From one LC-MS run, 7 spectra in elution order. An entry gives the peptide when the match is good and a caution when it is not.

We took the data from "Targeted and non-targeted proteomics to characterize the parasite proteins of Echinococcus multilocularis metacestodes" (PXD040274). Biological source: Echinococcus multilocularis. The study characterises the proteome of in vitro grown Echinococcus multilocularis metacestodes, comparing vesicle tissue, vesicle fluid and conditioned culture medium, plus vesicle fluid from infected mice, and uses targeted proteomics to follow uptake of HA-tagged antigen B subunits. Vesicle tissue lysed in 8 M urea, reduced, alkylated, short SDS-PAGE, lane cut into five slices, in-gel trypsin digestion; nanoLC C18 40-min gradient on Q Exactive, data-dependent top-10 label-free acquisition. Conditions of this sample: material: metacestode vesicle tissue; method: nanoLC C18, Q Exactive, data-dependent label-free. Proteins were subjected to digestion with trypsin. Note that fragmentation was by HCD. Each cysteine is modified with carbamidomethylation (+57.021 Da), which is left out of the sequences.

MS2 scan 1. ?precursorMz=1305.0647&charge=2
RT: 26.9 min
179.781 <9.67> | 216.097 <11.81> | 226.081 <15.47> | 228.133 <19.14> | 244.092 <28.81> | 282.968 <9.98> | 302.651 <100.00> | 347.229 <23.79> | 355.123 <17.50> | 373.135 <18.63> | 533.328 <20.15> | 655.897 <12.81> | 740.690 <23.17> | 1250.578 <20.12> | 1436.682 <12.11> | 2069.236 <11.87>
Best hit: INEENEADGEAWNTGDSNESVTVK isolated at M+1 (weak); INEEN[Deamidated]EADGEAWNTGDSNESVTVK (very weak)
The extra dalton could be deamidation or an isotope peak.
Measured neutral mass: 2608.115 Da (M+1 peak)
Assignments under the best match:
179.781 <9.67> none | 216.097 <11.81> none | 226.081 <15.47> none | 228.133 <19.14> b2 | 244.092 <28.81> internal ADG | 282.968 <9.98> none | 302.651 <100.00> none | 347.229 <23.79> y3 | 355.123 <17.50> internal NEE-H2O | 373.135 <18.63> internal NEE | 533.328 <20.15> y5 | 655.897 <12.81> none | 740.690 <23.17> none | 1250.578 <20.12> y12 | 1436.682 <12.11> y13 | 2069.236 <11.87> none

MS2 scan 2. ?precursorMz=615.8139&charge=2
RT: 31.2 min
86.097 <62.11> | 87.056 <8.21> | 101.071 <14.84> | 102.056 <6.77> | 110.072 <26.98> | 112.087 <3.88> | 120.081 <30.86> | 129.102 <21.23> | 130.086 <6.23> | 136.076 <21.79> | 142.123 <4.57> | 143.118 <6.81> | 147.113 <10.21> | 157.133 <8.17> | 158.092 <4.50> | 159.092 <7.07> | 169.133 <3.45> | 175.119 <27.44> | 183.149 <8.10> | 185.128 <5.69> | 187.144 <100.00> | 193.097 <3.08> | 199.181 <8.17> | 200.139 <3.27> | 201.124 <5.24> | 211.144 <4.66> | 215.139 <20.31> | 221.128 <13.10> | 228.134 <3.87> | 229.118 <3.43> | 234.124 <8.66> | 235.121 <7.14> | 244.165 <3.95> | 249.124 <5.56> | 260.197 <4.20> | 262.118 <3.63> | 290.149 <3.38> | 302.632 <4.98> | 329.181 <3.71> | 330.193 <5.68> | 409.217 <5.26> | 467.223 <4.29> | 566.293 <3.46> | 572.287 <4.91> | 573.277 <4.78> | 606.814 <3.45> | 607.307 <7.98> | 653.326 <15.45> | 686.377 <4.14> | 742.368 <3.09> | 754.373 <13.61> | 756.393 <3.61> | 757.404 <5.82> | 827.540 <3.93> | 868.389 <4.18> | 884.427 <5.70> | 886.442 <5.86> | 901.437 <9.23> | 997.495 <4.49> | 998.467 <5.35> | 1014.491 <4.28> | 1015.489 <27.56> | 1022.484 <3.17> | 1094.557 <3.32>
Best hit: TLNFTSVYER isolated at M+1 (very strong)
Chemical formula: C55H84N14O18 | Calculated monoisotopic mass: 1228.6088 Da | Explained intensity: 61% | Organism: Echinococcus multilocularis | Measured neutral mass: 1229.613 Da (M+1 peak)
Assignments:
86.097 <62.11> L/I immonium | 87.056 <8.21> N immonium | 101.071 <14.84> none | 102.056 <6.77> E immonium | 110.072 <26.98> none | 112.087 <3.88> R-NH3 immonium | 120.081 <30.86> F immonium | 129.102 <21.23> none | 130.086 <6.23> none | 136.076 <21.79> Y immonium | 142.123 <4.57> none | 143.118 <6.81> none | 147.113 <10.21> none | 157.133 <8.17> none | 158.092 <4.50> y1-NH3 | 159.092 <7.07> none | 169.133 <3.45> none | 175.119 <27.44> y1 | 183.149 <8.10> none | 185.128 <5.69> none | 187.144 <100.00> a2 | 193.097 <3.08> none | 199.181 <8.17> none | 200.139 <3.27> internal LN-CO | 201.124 <5.24> none | 211.144 <4.66> none | 215.139 <20.31> b2 | 221.128 <13.10> internal FT-CO | 228.134 <3.87> internal LN | 229.118 <3.43> none | 234.124 <8.66> internal NF-CO | 235.121 <7.14> none | 244.165 <3.95> none | 249.124 <5.56> internal FT | 260.197 <4.20> none | 262.118 <3.63> internal NF | 290.149 <3.38> none | 302.632 <4.98> none | 329.181 <3.71> b3 | 330.193 <5.68> none | 409.217 <5.26> none | 467.223 <4.29> y3 | 566.293 <3.46> y4 | 572.287 <4.91> none | 573.277 <4.78> none | 606.814 <3.45> none | 607.307 <7.98> none | 653.326 <15.45> y5 | 686.377 <4.14> none | 742.368 <3.09> none | 754.373 <13.61> y6 | 756.393 <3.61> none | 757.404 <5.82> none | 827.540 <3.93> none | 868.389 <4.18> none | 884.427 <5.70> none | 886.442 <5.86> none | 901.437 <9.23> y7 | 997.495 <4.49> none | 998.467 <5.35> y8-NH3 | 1014.491 <4.28> none | 1015.489 <27.56> y8 | 1022.484 <3.17> none | 1094.557 <3.32> none

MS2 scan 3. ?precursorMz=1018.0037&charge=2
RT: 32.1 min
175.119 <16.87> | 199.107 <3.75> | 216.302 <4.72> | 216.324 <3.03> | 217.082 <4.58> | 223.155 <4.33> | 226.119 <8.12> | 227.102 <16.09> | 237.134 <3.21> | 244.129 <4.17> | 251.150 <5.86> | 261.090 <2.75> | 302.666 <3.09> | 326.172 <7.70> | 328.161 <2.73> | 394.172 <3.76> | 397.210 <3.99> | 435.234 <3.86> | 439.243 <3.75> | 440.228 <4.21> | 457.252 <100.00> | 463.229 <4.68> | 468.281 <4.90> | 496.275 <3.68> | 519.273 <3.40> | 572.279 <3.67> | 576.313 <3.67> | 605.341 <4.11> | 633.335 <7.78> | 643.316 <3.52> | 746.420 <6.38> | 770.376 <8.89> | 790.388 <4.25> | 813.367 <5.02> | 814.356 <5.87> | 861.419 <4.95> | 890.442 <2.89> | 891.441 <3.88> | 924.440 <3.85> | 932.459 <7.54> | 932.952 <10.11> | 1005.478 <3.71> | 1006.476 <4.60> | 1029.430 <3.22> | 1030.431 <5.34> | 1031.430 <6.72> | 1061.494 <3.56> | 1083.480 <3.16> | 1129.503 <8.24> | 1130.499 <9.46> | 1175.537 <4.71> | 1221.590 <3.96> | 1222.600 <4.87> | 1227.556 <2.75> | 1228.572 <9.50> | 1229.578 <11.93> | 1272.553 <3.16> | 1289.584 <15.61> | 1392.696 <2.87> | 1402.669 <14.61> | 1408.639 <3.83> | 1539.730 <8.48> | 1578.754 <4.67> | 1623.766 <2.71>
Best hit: GLPEVHLNNEAAFADPQGR (very strong)
Chemical formula: C88H135N27O29 | Calculated monoisotopic mass: 2033.9919 Da | Explained intensity: 70% | Organism: Echinococcus multilocularis | Measured neutral mass: 2033.993 Da | Termini: one end was not made by the enzyme
Assignments:
175.119 <16.87> y1 | 199.107 <3.75> internal PE-CO | 216.302 <4.72> none | 216.324 <3.03> none | 217.082 <4.58> none | 223.155 <4.33> internal HL-CO | 226.119 <8.12> internal PQ | 227.102 <16.09> internal PE | 237.134 <3.21> internal VH | 244.129 <4.17> none | 251.150 <5.86> internal HL | 261.090 <2.75> none | 302.666 <3.09> none | 326.172 <7.70> internal PEV | 328.161 <2.73> none | 394.172 <3.76> none | 397.210 <3.99> b4 | 435.234 <3.86> none | 439.243 <3.75> y4-H2O | 440.228 <4.21> y4-NH3 | 457.252 <100.00> y4 | 463.229 <4.68> internal PEVH | 468.281 <4.90> a5 | 496.275 <3.68> b5 | 519.273 <3.40> none | 572.279 <3.67> y5 | 576.313 <3.67> internal PEVHL | 605.341 <4.11> a6 | 633.335 <7.78> b6 | 643.316 <3.52> y6 | 746.420 <6.38> b7 | 770.376 <8.89> y14²⁺ | 790.388 <4.25> y7 | 813.367 <5.02> none | 814.356 <5.87> none | 861.419 <4.95> y8 | 890.442 <2.89> none | 891.441 <3.88> none | 924.440 <3.85> y17-NH3²⁺ | 932.459 <7.54> y9 | 932.952 <10.11> y17²⁺ | 1005.478 <3.71> none | 1006.476 <4.60> none | 1029.430 <3.22> none | 1030.431 <5.34> none | 1031.430 <6.72> none | 1061.494 <3.56> y10 | 1083.480 <3.16> none | 1129.503 <8.24> none | 1130.499 <9.46> none | 1175.537 <4.71> y11 | 1221.590 <3.96> none | 1222.600 <4.87> none | 1227.556 <2.75> none | 1228.572 <9.50> none | 1229.578 <11.93> none | 1272.553 <3.16> y12-NH3 | 1289.584 <15.61> y12 | 1392.696 <2.87> b13 | 1402.669 <14.61> y13 | 1408.639 <3.83> none | 1539.730 <8.48> y14 | 1578.754 <4.67> b15 | 1623.766 <2.71> none

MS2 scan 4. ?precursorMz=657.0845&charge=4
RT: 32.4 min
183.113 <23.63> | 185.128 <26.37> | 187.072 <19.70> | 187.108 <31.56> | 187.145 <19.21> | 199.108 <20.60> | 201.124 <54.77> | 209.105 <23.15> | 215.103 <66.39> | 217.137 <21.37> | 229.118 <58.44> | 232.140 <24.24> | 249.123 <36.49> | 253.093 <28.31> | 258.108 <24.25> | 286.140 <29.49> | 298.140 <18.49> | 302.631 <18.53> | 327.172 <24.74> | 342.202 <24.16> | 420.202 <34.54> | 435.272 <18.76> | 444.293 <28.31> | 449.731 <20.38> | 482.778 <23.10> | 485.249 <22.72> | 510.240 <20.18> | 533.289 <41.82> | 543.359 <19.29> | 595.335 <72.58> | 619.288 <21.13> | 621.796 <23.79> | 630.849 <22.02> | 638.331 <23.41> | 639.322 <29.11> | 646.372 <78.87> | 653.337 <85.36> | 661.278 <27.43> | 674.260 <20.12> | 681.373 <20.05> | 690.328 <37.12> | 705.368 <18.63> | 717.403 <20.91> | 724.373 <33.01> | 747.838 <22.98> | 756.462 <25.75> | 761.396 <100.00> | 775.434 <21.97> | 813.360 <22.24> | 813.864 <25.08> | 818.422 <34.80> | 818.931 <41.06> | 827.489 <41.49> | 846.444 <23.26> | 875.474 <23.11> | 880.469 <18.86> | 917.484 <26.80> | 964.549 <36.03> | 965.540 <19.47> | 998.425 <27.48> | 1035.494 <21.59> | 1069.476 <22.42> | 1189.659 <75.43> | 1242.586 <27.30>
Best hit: VDAADSDVTLSSTTAPQHAAHIFLR isolated at M+2 (very strong)
Chemical formula: C113H179N33O39 | Calculated monoisotopic mass: 2622.3038 Da | Explained intensity: 28% | Organism: Echinococcus multilocularis | Measured neutral mass: 2624.309 Da (M+2 peak)
Assignments:
183.113 <23.63> none | 185.128 <26.37> none | 187.072 <19.70> none | 187.108 <31.56> a2 | 187.145 <19.21> none | 199.108 <20.60> none | 201.124 <54.77> none | 209.105 <23.15> none | 215.103 <66.39> b2 | 217.137 <21.37> none | 229.118 <58.44> none | 232.140 <24.24> none | 249.123 <36.49> none | 253.093 <28.31> none | 258.108 <24.25> internal DAA | 286.140 <29.49> b3 | 298.140 <18.49> none | 302.631 <18.53> none | 327.172 <24.74> none | 342.202 <24.16> none | 420.202 <34.54> none | 435.272 <18.76> y3 | 444.293 <28.31> none | 449.731 <20.38> none | 482.778 <23.10> y8²⁺ | 485.249 <22.72> none | 510.240 <20.18> none | 533.289 <41.82> none | 543.359 <19.29> none | 595.335 <72.58> y10²⁺ | 619.288 <21.13> none | 621.796 <23.79> none | 630.849 <22.02> y11²⁺ | 638.331 <23.41> none | 639.322 <29.11> none | 646.372 <78.87> none | 653.337 <85.36> none | 661.278 <27.43> none | 674.260 <20.12> b7 | 681.373 <20.05> y12²⁺ | 690.328 <37.12> none | 705.368 <18.63> none | 717.403 <20.91> none | 724.373 <33.01> none | 747.838 <22.98> none | 756.462 <25.75> none | 761.396 <100.00> none | 775.434 <21.97> none | 813.360 <22.24> none | 813.864 <25.08> none | 818.422 <34.80> none | 818.931 <41.06> y15²⁺ | 827.489 <41.49> y7 | 846.444 <23.26> none | 875.474 <23.11> y16²⁺ | 880.469 <18.86> none | 917.484 <26.80> y17-NH3²⁺ | 964.549 <36.03> y8 | 965.540 <19.47> none | 998.425 <27.48> none | 1035.494 <21.59> none | 1069.476 <22.42> none | 1189.659 <75.43> y10 | 1242.586 <27.30> none

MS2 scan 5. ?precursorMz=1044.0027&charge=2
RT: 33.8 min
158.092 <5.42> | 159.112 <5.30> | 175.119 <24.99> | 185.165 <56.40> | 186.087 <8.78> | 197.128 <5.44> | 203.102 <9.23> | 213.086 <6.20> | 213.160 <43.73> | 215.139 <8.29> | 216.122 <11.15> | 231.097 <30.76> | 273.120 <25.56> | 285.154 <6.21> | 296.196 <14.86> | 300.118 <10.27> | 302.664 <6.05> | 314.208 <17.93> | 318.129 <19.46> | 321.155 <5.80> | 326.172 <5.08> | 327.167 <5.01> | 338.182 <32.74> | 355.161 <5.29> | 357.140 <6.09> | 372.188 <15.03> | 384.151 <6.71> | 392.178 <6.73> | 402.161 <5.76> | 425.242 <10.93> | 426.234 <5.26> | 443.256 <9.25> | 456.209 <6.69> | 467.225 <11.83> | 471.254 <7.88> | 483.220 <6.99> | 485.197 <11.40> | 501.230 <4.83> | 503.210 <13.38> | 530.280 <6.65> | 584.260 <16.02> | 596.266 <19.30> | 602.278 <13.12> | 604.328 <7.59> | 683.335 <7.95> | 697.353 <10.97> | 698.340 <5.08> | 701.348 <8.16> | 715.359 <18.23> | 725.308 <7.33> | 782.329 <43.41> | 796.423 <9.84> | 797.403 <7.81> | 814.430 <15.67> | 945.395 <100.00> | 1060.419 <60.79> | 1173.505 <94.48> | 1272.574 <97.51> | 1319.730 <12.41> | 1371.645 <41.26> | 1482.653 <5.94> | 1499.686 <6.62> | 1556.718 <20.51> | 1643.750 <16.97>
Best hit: VITESGQVVLDYGEEEYR isolated at M+1 (very strong)
Chemical formula: C91H140N22O34 | Calculated monoisotopic mass: 2084.9902 Da | Explained intensity: 84% | Measured neutral mass: 2085.991 Da (M+1 peak)
Assignments:
158.092 <5.42> y1-NH3 | 159.112 <5.30> none | 175.119 <24.99> y1 | 185.165 <56.40> a2 | 186.087 <8.78> internal GQ | 197.128 <5.44> internal IT-H2O | 203.102 <9.23> internal TE-CO | 213.086 <6.20> internal TE-H2O | 213.160 <43.73> b2 | 215.139 <8.29> internal IT | 216.122 <11.15> none | 231.097 <30.76> internal TE | 273.120 <25.56> internal SGQ | 285.154 <6.21> internal GQV | 296.196 <14.86> b3-H2O | 300.118 <10.27> internal TES-H2O | 302.664 <6.05> none | 314.208 <17.93> b3 | 318.129 <19.46> internal TES | 321.155 <5.80> y2-NH3 | 326.172 <5.08> none | 327.167 <5.01> none | 338.182 <32.74> y2 | 355.161 <5.29> none | 357.140 <6.09> none | 372.188 <15.03> internal SGQV | 384.151 <6.71> none | 392.178 <6.73> none | 402.161 <5.76> internal ESGQ | 425.242 <10.93> b4-H2O | 426.234 <5.26> none | 443.256 <9.25> b4 | 456.209 <6.69> none | 467.225 <11.83> y3 | 471.254 <7.88> none | 483.220 <6.99> none | 485.197 <11.40> none | 501.230 <4.83> none | 503.210 <13.38> none | 530.280 <6.65> b5 | 584.260 <16.02> none | 596.266 <19.30> y4 | 602.278 <13.12> none | 604.328 <7.59> none | 683.335 <7.95> none | 697.353 <10.97> b7-H2O | 698.340 <5.08> b7-NH3 | 701.348 <8.16> none | 715.359 <18.23> b7 | 725.308 <7.33> y5 | 782.329 <43.41> y6 | 796.423 <9.84> b8-H2O | 797.403 <7.81> b8-NH3 | 814.430 <15.67> b8 | 945.395 <100.00> y7 | 1060.419 <60.79> y8 | 1173.505 <94.48> y9 | 1272.574 <97.51> y10 | 1319.730 <12.41> none | 1371.645 <41.26> y11 | 1482.653 <5.94> none | 1499.686 <6.62> y12 | 1556.718 <20.51> y13 | 1643.750 <16.97> y14

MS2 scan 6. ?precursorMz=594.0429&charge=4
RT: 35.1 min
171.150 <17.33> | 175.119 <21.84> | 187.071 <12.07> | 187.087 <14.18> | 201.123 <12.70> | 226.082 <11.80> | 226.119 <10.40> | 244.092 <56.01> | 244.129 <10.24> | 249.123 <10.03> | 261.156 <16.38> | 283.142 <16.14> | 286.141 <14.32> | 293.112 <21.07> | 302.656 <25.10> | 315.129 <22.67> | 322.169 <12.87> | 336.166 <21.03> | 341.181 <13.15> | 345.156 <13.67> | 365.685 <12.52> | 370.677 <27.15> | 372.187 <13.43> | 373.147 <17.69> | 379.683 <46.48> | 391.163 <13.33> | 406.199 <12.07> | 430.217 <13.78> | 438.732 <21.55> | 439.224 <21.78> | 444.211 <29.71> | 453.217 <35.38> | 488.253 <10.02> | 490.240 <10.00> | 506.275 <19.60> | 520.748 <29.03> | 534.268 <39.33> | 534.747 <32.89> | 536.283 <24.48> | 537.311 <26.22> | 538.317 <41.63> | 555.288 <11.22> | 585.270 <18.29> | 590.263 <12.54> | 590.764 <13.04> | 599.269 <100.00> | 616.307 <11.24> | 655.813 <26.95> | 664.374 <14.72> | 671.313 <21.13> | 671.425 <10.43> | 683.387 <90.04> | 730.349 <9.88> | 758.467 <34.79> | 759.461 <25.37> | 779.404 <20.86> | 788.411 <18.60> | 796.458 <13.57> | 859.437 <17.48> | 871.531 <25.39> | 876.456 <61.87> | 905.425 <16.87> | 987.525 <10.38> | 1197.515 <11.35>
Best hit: RETFHSFYELWPDKFQNK isolated at M+1 (very strong)
Chemical formula: C112H154N28O30 | Calculated monoisotopic mass: 2371.1386 Da | Explained intensity: 50% | Organism: Echinococcus multilocularis | Measured neutral mass: 2372.142 Da (M+1 peak)
Assignments:
171.150 <17.33> none | 175.119 <21.84> none | 187.071 <12.07> none | 187.087 <14.18> none | 201.123 <12.70> none | 226.082 <11.80> none | 226.119 <10.40> none | 244.092 <56.01> none | 244.129 <10.24> y2-NH3 | 249.123 <10.03> internal TF | 261.156 <16.38> y2 | 283.142 <16.14> none | 286.141 <14.32> none | 293.112 <21.07> internal YE | 302.656 <25.10> none | 315.129 <22.67> none | 322.169 <12.87> none | 336.166 <21.03> b5²⁺ | 341.181 <13.15> internal PDK | 345.156 <13.67> none | 365.685 <12.52> none | 370.677 <27.15> b6-H2O²⁺ | 372.187 <13.43> y3-NH3 | 373.147 <17.69> none | 379.683 <46.48> b6²⁺ | 391.163 <13.33> none | 406.199 <12.07> internal YEL | 430.217 <13.78> y7-NH3²⁺ | 438.732 <21.55> y7²⁺ | 439.224 <21.78> none | 444.211 <29.71> b7-H2O²⁺ | 453.217 <35.38> b7²⁺ | 488.253 <10.02> internal PDKF | 490.240 <10.00> none | 506.275 <19.60> a4 | 520.748 <29.03> none | 534.268 <39.33> b4 | 534.747 <32.89> b8²⁺ | 536.283 <24.48> y4 | 537.311 <26.22> none | 538.317 <41.63> none | 555.288 <11.22> none | 585.270 <18.29> none | 590.263 <12.54> b9-H2O²⁺ | 590.764 <13.04> b9-H2O²⁺ 13C | 599.269 <100.00> b9²⁺ | 616.307 <11.24> internal PDKFQ | 655.813 <26.95> b10²⁺ | 664.374 <14.72> y5 | 671.313 <21.13> none | 671.425 <10.43> none | 683.387 <90.04> none | 730.349 <9.88> internal PDKFQN | 758.467 <34.79> none | 759.461 <25.37> none | 779.404 <20.86> y6 | 788.411 <18.60> none | 796.458 <13.57> none | 859.437 <17.48> y7-NH3 | 871.531 <25.39> none | 876.456 <61.87> y7 | 905.425 <16.87> b7 | 987.525 <10.38> none | 1197.515 <11.35> none

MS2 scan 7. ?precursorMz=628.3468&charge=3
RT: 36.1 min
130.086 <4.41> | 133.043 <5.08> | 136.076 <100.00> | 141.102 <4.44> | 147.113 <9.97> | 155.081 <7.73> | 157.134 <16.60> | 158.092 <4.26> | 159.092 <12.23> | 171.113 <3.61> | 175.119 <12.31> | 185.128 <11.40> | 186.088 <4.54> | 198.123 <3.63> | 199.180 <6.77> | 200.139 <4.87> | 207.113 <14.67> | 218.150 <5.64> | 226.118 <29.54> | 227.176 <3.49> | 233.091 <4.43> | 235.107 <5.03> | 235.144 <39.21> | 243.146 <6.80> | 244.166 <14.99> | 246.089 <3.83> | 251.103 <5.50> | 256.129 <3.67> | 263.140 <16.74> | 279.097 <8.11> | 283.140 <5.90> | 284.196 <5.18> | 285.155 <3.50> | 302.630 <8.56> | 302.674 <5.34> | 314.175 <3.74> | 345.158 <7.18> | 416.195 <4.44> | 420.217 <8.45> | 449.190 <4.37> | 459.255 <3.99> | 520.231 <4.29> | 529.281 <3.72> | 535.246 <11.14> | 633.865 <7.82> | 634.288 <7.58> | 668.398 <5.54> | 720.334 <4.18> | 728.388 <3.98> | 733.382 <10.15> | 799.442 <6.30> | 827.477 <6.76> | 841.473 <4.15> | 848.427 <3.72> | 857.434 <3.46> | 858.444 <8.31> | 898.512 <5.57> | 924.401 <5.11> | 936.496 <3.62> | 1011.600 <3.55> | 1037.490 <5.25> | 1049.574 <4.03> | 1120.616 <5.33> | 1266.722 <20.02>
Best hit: VYAGPQPSALVMHTVLAK isolated at M+1 (strong)
Chemical formula: C86H140N22O23S | Calculated monoisotopic mass: 1881.0182 Da | Explained intensity: 46% | Organism: Echinococcus multilocularis | Measured neutral mass: 1882.019 Da (M+1 peak)
Assignments:
130.086 <4.41> y1-NH3 | 133.043 <5.08> none | 136.076 <100.00> Y immonium | 141.102 <4.44> none | 147.113 <9.97> y1 | 155.081 <7.73> none | 157.134 <16.60> none | 158.092 <4.26> none | 159.092 <12.23> none | 171.113 <3.61> none | 175.119 <12.31> none | 185.128 <11.40> none | 186.088 <4.54> none | 198.123 <3.63> none | 199.180 <6.77> none | 200.139 <4.87> y2-H2O | 207.113 <14.67> none | 218.150 <5.64> y2 | 226.118 <29.54> internal AGP | 227.176 <3.49> none | 233.091 <4.43> none | 235.107 <5.03> none | 235.144 <39.21> a2 | 243.146 <6.80> none | 244.166 <14.99> none | 246.089 <3.83> none | 251.103 <5.50> none | 256.129 <3.67> internal PSA | 263.140 <16.74> b2 | 279.097 <8.11> none | 283.140 <5.90> internal GPQ | 284.196 <5.18> internal ALV | 285.155 <3.50> none | 302.630 <8.56> none | 302.674 <5.34> none | 314.175 <3.74> none | 345.158 <7.18> none | 416.195 <4.44> none | 420.217 <8.45> none | 449.190 <4.37> none | 459.255 <3.99> none | 520.231 <4.29> none | 529.281 <3.72> none | 535.246 <11.14> none | 633.865 <7.82> y12²⁺ | 634.288 <7.58> none | 668.398 <5.54> none | 720.334 <4.18> none | 728.388 <3.98> none | 733.382 <10.15> none | 799.442 <6.30> y7 | 827.477 <6.76> none | 841.473 <4.15> none | 848.427 <3.72> none | 857.434 <3.46> none | 858.444 <8.31> none | 898.512 <5.57> y8 | 924.401 <5.11> none | 936.496 <3.62> none | 1011.600 <3.55> y9 | 1037.490 <5.25> none | 1049.574 <4.03> none | 1120.616 <5.33> none | 1266.722 <20.02> y12